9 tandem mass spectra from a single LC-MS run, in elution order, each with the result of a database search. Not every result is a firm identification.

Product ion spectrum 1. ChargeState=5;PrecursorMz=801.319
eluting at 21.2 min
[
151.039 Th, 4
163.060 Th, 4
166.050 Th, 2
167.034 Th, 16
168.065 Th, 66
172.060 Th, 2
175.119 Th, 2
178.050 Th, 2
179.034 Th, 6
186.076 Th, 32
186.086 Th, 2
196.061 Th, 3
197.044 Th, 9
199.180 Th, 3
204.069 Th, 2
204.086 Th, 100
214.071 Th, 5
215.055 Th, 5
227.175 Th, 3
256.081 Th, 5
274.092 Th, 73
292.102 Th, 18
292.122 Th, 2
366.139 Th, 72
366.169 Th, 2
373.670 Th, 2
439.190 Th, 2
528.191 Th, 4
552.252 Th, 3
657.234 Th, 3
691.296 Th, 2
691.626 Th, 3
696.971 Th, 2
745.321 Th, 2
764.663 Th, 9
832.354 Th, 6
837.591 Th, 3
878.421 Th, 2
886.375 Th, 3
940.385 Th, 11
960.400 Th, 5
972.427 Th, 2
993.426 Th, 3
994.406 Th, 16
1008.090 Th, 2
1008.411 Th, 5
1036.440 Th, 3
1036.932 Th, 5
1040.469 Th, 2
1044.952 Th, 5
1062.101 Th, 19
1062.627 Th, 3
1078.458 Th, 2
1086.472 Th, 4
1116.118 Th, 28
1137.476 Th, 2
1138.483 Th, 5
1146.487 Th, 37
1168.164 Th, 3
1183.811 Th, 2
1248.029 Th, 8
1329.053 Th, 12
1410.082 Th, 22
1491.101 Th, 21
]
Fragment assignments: 175.12 is y1 | 552.25 is b4 | 373.67 is b6++ | 439.19 is b7++ | 1086.47 is b9-H2O | 168.07 is HexNAc-2H2O oxonium | 186.08 is HexNAc-H2O oxonium | 204.09 is HexNAc oxonium | 274.09 is NeuAc-H2O oxonium | 292.10 is NeuAc oxonium | 366.14 is HexHexNAc oxonium | 528.19 is Hex2HexNAc oxonium | 657.23 is HexHexNAcNeuAc oxonium | 696.97 is Y0+++ | 764.66 is Y1+++ | 832.35 is Y2+++ | 886.38 is Y3+++ | 940.39 is Y4+++ | 994.41 is Y5+++ | 1044.95 is Y0++ | 1146.49 is Y1++ | 1248.03 is Y2++ | 1329.05 is Y3++ | 1410.08 is Y4++ | 1491.10 is Y5++ | 186.09 is int. GQ
Best match: RHEEGHMLN(HexNAc4Hex5NeuAc1)C(cam)TC(cam)FGQGR (prob. 90%)
Modified residues: an N-glycan of composition HexNAc4Hex5NeuAc1 on N9, carbamidomethylation on C10 and carbamidomethylation on C12
Theoretical neutral mass: 4001.5607 Da
Explained intensity: 75%

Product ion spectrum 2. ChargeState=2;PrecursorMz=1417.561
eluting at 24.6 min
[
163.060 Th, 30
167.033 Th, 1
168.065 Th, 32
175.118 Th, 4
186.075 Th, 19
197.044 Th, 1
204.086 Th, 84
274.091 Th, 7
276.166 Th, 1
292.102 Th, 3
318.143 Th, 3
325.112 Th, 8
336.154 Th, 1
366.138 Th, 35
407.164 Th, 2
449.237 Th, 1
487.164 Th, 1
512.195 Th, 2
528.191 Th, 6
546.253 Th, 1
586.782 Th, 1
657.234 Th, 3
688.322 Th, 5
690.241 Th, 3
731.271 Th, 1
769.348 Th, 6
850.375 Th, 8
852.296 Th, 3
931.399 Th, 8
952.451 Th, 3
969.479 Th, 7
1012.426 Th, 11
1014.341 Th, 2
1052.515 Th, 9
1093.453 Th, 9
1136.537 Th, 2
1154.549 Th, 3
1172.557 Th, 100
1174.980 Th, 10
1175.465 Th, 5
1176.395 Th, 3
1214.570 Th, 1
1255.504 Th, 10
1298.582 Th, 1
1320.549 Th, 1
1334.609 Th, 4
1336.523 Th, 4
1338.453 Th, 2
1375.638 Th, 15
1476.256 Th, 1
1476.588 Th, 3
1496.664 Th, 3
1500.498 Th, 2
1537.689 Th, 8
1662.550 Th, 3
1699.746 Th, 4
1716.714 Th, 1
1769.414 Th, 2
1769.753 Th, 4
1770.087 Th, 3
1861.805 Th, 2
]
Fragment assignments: 175.12 is y1 | 276.17 is y2 | 336.15 is b3 | 449.24 is b4 | 318.14 is b3-H2O | 546.25 is b5-NH3 | 168.07 is HexNAc-2H2O oxonium | 186.08 is HexNAc-H2O oxonium | 204.09 is HexNAc oxonium | 366.14 is HexHexNAc oxonium | 528.19 is Hex2HexNAc oxonium | 586.78 is Y1++ | 688.32 is Y2++ | 769.35 is Y3++ | 850.38 is Y4++ | 931.40 is Y5++ | 969.48 is Y0 | 1172.56 is Y1 | 1375.64 is Y2 | 1537.69 is Y3 | 1699.75 is Y4 | 1861.81 is Y5
Best match: STFINMTR carrying about 1865 Da of N-glycan of unsettled composition (prob. 90%)

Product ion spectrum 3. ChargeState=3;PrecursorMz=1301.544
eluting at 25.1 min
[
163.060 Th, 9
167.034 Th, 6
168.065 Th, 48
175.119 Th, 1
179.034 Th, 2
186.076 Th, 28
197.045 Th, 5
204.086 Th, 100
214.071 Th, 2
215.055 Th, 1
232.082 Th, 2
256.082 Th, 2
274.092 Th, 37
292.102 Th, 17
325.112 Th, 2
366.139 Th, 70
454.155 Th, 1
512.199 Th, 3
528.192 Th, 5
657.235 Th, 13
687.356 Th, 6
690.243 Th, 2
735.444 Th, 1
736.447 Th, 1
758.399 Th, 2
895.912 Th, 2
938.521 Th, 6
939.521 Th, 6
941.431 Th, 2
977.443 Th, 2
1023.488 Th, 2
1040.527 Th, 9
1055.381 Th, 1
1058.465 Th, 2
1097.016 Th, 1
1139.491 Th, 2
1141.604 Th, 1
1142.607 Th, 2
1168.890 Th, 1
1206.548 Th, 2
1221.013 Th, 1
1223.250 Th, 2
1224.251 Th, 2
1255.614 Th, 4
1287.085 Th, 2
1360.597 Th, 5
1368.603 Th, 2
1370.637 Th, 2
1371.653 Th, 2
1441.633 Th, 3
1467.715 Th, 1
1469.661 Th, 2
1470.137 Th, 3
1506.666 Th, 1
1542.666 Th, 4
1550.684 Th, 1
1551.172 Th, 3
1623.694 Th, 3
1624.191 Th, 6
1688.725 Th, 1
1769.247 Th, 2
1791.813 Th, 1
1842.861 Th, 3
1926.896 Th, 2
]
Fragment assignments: 175.12 is y1 | 687.36 is y7 | 758.40 is y8 | 1040.53 is y12 | 1255.61 is y15 | 1370.64 is y16 | 1023.49 is y12-NH3 | 1139.49 is b14-NH3 | 168.07 is HexNAc-2H2O oxonium | 186.08 is HexNAc-H2O oxonium | 204.09 is HexNAc oxonium | 274.09 is NeuAc-H2O oxonium | 292.10 is NeuAc oxonium | 366.14 is HexHexNAc oxonium | 512.20 is HexHexNAcFuc oxonium | 528.19 is Hex2HexNAc oxonium | 657.24 is HexHexNAcNeuAc oxonium | 1287.09 is Y4++ | 1842.86 is Y0
Best match: N(HexNAc4Hex5Fuc1NeuAc1)ATSVDSGAPGGAAPGGPGFR (prob. 90%)
Modified residues: an N-glycan of composition HexNAc4Hex5Fuc1NeuAc1 on N1
Theoretical neutral mass: 3901.6006 Da
Explained intensity: 76%

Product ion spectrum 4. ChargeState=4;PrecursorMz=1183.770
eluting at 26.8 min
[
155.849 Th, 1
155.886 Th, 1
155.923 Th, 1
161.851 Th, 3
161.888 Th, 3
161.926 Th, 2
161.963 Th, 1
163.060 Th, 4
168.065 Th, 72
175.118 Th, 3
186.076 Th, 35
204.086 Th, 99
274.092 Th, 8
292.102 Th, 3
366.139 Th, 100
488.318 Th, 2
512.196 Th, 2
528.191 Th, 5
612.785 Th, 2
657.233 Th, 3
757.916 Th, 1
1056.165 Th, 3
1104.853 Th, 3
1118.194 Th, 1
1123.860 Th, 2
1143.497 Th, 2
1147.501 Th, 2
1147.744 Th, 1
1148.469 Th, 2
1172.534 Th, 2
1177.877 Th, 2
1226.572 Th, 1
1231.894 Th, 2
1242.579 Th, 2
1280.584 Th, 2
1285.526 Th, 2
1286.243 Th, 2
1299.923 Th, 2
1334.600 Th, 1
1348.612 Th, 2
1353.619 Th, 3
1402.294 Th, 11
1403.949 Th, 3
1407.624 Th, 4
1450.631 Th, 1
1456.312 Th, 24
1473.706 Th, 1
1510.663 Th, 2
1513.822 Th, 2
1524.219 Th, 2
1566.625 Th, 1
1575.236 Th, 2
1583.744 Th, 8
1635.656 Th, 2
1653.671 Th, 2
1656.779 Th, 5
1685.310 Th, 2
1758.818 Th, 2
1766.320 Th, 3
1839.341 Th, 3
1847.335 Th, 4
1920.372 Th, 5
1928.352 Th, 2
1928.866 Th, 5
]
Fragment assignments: 175.12 is y1 | 488.32 is y4 | 1148.47 is b10 | 1285.53 is b11 | 1566.63 is b14 | 1653.67 is b15 | 1635.66 is b15-H2O | 168.07 is HexNAc-2H2O oxonium | 186.08 is HexNAc-H2O oxonium | 204.09 is HexNAc oxonium | 366.14 is HexHexNAc oxonium | 512.20 is HexHexNAcFuc oxonium | 528.19 is Hex2HexNAc oxonium | 1056.17 is Y1+++ | 1104.85 is Y1+Fuc+++ | 1123.86 is Y2+++ | 1172.53 is Y2+Fuc+++ | 1177.88 is Y3+++ | 1231.89 is Y4+++ | 1583.74 is Y1++ | 1656.78 is Y1+Fuc++ | 1766.32 is Y3++ | 1847.34 is Y4++ | 1928.35 is Y5++ | 1928.87 is Y5++ M+1
Best match: DEGTYTC(cam)ALHHSGHSPPISSQNVTVLR plus an N-glycan near 1769 Da; its composition is open (prob. 90%)

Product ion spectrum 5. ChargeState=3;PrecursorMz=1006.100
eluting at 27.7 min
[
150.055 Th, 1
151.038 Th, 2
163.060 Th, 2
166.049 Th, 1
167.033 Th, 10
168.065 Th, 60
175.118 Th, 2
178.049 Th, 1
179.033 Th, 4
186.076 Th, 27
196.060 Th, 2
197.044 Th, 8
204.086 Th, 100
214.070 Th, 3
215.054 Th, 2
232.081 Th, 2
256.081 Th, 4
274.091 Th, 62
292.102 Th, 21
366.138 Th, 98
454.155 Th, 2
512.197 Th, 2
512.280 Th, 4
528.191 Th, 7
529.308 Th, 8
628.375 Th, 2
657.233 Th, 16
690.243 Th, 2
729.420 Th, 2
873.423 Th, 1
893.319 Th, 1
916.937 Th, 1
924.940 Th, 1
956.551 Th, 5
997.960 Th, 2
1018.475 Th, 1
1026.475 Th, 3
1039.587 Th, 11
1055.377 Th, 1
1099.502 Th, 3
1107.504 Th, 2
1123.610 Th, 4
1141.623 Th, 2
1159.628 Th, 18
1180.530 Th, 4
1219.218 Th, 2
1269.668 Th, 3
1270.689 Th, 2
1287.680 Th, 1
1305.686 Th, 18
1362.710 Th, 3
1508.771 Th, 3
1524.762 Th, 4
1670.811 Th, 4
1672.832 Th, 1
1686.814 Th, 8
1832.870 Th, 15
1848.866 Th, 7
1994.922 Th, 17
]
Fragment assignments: 175.12 is y1 | 529.31 is y5 | 628.38 is y6 | 729.42 is y7 | 512.28 is y5-NH3 | 168.07 is HexNAc-2H2O oxonium | 186.08 is HexNAc-H2O oxonium | 204.09 is HexNAc oxonium | 274.09 is NeuAc-H2O oxonium | 292.10 is NeuAc oxonium | 366.14 is HexHexNAc oxonium | 512.20 is HexHexNAcFuc oxonium | 528.19 is Hex2HexNAc oxonium | 657.23 is HexHexNAcNeuAc oxonium | 924.94 is Y5++ | 956.55 is Y0 | 1159.63 is Y1 | 1305.69 is Y1+Fuc | 1362.71 is Y2 | 1508.77 is Y2+Fuc | 1524.76 is Y3 | 1686.81 is Y4 | 1848.87 is Y5
Best match: N(HexNAc4Hex5Fuc1NeuAc1)LTVPGSLR (prob. 90%)
Modified residues: an N-glycan of composition HexNAc4Hex5Fuc1NeuAc1 on N1
Theoretical neutral mass: 3015.2800 Da
Explained intensity: 79%

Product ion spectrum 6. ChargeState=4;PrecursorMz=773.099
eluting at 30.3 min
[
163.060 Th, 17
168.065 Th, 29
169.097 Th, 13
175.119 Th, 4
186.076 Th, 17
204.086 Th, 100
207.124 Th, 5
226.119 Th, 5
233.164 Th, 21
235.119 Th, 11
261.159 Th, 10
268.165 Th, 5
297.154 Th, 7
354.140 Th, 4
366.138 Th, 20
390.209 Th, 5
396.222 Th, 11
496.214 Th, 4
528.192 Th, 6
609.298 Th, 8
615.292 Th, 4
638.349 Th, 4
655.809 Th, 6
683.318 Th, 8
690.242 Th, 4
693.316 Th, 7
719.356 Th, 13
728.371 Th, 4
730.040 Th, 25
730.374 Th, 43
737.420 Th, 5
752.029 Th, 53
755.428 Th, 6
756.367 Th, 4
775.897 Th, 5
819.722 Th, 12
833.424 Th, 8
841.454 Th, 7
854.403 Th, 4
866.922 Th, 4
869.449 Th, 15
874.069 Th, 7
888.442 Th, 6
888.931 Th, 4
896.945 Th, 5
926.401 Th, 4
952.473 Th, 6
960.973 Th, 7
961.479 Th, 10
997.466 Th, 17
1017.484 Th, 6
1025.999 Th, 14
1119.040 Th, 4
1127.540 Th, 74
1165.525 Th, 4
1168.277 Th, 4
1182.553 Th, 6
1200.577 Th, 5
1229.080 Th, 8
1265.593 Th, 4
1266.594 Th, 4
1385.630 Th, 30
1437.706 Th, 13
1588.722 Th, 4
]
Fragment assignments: 175.12 is y1 | 390.21 is y4 | 1182.55 is y11 | 952.47 is y18++ | 261.16 is b2 | 756.37 is b7 | 869.45 is b8 | 866.92 is b16++ | 1165.53 is y11-NH3 | 233.16 is a2 | 728.37 is a7 | 841.45 is a8 | 168.07 is HexNAc-2H2O oxonium | 186.08 is HexNAc-H2O oxonium | 204.09 is HexNAc oxonium | 366.14 is HexHexNAc oxonium | 528.19 is Hex2HexNAc oxonium | 752.03 is Y1+++ | 819.72 is Y2+++ | 1026.00 is Y0++ | 1127.54 is Y1++ | 1200.58 is Y1+Fuc++ | 1229.08 is Y2++ | 207.12 is int. PH-CO | 235.12 is int. PH
Best match: FLSSSPHLPPSSYFN(HexNAc2Hex3Fuc1)ASGR (prob. 90%)
Modified residues: an N-glycan of composition HexNAc2Hex3Fuc1 on N15
Theoretical neutral mass: 3088.3660 Da
Explained intensity: 56%

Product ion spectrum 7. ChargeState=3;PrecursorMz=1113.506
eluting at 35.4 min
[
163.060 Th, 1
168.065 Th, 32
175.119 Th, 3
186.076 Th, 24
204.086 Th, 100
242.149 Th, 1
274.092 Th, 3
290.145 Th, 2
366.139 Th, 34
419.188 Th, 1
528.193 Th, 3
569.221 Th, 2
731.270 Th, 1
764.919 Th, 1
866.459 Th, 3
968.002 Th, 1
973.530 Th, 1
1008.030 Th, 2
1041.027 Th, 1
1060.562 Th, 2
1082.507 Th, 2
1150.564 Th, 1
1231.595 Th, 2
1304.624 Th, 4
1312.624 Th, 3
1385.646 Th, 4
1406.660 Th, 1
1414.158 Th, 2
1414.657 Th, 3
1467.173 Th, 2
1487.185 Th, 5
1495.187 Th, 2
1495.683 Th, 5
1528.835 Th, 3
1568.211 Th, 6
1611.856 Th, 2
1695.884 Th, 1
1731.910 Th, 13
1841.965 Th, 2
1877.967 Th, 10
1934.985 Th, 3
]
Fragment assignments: 175.12 is y1 | 290.15 is y2 | 419.19 is y3 | 973.53 is y8 | 1060.56 is y9 | 242.15 is b3 | 168.07 is HexNAc-2H2O oxonium | 186.08 is HexNAc-H2O oxonium | 204.09 is HexNAc oxonium | 366.14 is HexHexNAc oxonium | 528.19 is Hex2HexNAc oxonium | 764.92 is Y0++ | 968.00 is Y2++ | 1041.03 is Y2+Fuc++ | 1528.84 is Y0 | 1731.91 is Y1 | 1877.97 is Y1+Fuc | 1934.99 is Y2
Best match: LGALN(HexNAc5Hex4Fuc1)SSLQLLEDR (prob. 90%)
Modified residues: an N-glycan of composition HexNAc5Hex4Fuc1 on N5
Theoretical neutral mass: 3337.4917 Da
Explained intensity: 80%

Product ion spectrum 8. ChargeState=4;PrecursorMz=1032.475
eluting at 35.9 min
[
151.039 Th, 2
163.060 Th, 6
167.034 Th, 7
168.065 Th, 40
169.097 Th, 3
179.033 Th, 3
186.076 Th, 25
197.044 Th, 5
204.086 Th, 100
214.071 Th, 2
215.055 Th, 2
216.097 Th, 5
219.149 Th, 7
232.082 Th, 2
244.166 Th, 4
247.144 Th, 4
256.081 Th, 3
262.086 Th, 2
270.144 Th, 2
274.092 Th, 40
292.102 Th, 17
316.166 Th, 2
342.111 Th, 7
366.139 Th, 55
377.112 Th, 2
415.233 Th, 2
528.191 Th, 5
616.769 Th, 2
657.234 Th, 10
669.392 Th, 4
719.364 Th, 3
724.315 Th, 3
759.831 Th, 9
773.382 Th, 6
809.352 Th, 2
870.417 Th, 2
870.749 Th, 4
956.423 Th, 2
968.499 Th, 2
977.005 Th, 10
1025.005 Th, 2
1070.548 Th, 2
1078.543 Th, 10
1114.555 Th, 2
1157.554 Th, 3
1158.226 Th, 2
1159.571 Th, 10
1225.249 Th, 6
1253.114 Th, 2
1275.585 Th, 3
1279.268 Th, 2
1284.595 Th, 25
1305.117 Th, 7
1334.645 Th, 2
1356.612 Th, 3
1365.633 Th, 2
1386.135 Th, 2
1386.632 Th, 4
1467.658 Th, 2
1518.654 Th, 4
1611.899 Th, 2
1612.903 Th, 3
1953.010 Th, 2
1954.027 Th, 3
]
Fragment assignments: no ion series assigned
Best match: no reliable match

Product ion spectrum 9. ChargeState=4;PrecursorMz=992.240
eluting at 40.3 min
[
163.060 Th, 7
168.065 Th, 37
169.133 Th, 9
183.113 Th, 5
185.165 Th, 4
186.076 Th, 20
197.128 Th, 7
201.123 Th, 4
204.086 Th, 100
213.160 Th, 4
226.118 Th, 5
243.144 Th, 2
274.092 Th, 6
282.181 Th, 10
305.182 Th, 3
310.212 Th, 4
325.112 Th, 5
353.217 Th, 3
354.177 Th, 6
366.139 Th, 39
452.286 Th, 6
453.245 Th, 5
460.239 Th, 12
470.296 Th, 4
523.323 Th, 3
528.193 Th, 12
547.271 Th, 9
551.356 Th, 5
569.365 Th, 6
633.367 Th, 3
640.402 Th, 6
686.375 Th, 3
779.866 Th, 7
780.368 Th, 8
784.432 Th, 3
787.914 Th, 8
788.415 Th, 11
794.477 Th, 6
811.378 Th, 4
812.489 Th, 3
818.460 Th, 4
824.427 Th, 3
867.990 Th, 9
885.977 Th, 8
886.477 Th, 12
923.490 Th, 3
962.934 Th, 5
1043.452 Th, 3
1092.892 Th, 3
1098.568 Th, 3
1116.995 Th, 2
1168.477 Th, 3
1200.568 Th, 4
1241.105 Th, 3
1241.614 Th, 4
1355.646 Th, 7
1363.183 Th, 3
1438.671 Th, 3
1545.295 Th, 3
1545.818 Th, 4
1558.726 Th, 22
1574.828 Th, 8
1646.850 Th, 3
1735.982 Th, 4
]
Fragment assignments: 460.24 is y4 | 547.27 is y5 | 811.38 is y7 | 1355.65 is y12 | 201.12 is b2 | 470.30 is b5 | 569.37 is b6 | 640.40 is b7 | 812.49 is b9 | 183.11 is b2-H2O | 282.18 is b3-H2O | 452.29 is b5-H2O | 551.36 is b6-H2O | 794.48 is b9-H2O | 168.07 is HexNAc-2H2O oxonium | 186.08 is HexNAc-H2O oxonium | 204.09 is HexNAc oxonium | 366.14 is HexHexNAc oxonium | 528.19 is Hex2HexNAc oxonium | 1545.30 is Y0++ | 1646.85 is Y1++ | 169.13 is int. VP-CO | 185.17 is int. VL-CO | 197.13 is int. VP | 213.16 is int. VL | 226.12 is int. PQ | 353.22 is int. GVPV | 354.18 is int. PQQ | 453.25 is int. PQQV
Best match: VTVLGVATAPQQVLSNGVPVSNFTYSPDTK with an N-glycan of about 876 Da, composition not settled (prob. 90%)

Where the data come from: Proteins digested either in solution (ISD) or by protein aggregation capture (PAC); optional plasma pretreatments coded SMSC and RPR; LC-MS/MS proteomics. The proteins were cleaved with trypsin. MS/MS fragmentation: HCD.